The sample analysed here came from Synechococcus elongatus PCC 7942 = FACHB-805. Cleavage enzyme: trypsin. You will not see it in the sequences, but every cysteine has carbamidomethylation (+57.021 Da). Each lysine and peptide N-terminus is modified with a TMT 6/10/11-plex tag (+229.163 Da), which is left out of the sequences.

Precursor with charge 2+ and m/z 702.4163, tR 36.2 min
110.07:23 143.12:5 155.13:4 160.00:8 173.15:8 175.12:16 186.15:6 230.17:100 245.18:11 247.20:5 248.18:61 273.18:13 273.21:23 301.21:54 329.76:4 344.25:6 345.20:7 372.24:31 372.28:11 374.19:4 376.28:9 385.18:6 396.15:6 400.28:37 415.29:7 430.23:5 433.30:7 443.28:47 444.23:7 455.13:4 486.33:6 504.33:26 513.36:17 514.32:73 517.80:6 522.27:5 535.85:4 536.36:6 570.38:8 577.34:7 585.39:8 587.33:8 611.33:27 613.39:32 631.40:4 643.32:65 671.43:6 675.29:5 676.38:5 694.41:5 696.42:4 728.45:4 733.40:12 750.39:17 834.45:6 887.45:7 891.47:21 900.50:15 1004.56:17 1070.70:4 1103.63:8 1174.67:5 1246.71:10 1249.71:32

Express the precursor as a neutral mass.
The m/z less the proton mass (1.00728), all multiplied by 2, is 1402.818 Da.

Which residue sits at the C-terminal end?
K, that is, lysine.

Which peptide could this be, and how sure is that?
AVLGTGGDAGK, 0.99

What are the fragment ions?
intact tag = 230.17 | a1 = 273.21 | b1 = 301.21 | a2 = 372.28 | y1 = 376.28 | b2 = 400.28 | y2-H2O = 415.29 | y2 = 433.30 | y3-H2O = 486.33 | y3 = 504.33 | b3 = 513.36 | b4 = 570.38 | b5 = 671.43 | y5 = 676.38 | b6 = 728.45 | y6 = 733.40 | y7 = 834.45 | y8 = 891.47 | b8 = 900.50 | y9 = 1004.56 | y10 = 1103.63

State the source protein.
Phage tail sheath protein (Synpcc7942_0747, Q31Q90), residues 175 to 185; it is shared, with other genes numbering 1.

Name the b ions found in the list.
b1, b2, b3, b4, b5, b6 and b8.

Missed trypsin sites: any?
Zero missed sites.

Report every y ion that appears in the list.
y1, y2, y3, y5, y6, y7, y8, y9 and y10.